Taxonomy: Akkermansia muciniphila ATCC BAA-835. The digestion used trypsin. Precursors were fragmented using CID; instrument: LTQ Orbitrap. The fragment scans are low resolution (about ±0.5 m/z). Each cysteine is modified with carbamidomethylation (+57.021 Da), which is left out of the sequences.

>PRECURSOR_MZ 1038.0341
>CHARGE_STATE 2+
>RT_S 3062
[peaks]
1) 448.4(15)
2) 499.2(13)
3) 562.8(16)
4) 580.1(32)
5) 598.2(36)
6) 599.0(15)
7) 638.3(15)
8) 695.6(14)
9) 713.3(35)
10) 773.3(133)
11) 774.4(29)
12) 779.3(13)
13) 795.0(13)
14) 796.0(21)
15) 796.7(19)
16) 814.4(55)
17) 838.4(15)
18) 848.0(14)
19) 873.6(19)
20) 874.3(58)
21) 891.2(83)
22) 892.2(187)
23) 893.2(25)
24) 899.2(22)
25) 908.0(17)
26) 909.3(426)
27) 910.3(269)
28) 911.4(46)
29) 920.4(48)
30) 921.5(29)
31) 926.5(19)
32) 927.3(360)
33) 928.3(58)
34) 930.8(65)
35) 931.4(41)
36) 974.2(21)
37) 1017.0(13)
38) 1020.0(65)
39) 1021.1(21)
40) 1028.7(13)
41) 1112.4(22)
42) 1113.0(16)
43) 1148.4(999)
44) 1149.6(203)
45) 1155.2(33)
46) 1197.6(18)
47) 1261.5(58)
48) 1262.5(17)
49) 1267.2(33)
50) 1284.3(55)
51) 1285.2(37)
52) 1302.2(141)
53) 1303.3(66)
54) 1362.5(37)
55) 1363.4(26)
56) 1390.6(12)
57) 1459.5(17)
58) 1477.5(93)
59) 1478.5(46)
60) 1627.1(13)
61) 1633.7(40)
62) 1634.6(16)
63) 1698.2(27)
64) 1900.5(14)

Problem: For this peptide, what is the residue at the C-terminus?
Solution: Arginine [R].

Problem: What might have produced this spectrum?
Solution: TINIGVDTLPMFPLDASDR, 99%

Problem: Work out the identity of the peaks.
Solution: {"773.3": "y7", "920.4": "y8", "1148.4": "y10", "1261.5": "y11", "1362.5": "y12", "1477.5": "y13", "1633.7": "y15", "874.3": "y16++", "930.8": "y17++", "499.2": "b5", "598.2": "b6", "713.3": "b7", "814.4": "b8", "927.3": "b9", "580.1": "b6-H2O", "909.3": "b9-H2O", "774.4": "y7 iso1", "910.3": "b9-H2O iso1", "921.5": "y8 iso1", "928.3": "b9 iso1", "1262.5": "y11 iso1", "1363.4": "y12 iso1", "1478.5": "y13 iso1", "1634.6": "y15 iso1"}

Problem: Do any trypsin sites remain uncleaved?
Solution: No site was missed.

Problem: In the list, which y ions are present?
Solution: y7, y8, y10, y11, y12, y13, y15, y16 and y17.

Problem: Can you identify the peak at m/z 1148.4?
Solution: What appears at m/z 1148.4 is y10, namely the last 10 residues (PMFPLDASDR), charge 1+.

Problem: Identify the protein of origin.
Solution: Glutamine synthetase catalytic region (Amuc_1258, B2URJ8), residues 431 to 449.